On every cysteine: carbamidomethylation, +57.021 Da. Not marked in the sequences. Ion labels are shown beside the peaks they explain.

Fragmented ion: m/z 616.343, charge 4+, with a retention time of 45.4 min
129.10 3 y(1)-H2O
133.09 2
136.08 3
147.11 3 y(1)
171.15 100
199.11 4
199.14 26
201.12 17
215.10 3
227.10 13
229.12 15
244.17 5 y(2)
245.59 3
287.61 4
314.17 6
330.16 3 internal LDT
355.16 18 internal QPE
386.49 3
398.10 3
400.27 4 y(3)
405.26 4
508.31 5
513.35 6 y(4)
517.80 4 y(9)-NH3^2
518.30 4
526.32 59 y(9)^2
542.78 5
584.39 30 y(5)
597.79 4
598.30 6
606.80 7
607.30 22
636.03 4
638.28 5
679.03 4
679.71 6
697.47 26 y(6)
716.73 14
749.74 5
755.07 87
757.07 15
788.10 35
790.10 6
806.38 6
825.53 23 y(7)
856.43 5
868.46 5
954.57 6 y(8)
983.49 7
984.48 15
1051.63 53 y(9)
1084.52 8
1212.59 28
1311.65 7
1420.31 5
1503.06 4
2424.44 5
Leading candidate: [Acetyl]-DRPKLSKSLDTQPEQLALRPK (90%)
PTMs: acetylation on the N-terminus; Cleavages seen: 9 of 20; Taxon: Homo sapiens

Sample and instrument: The sample derives from Homo sapiens. Fragment ions were generated by HCD.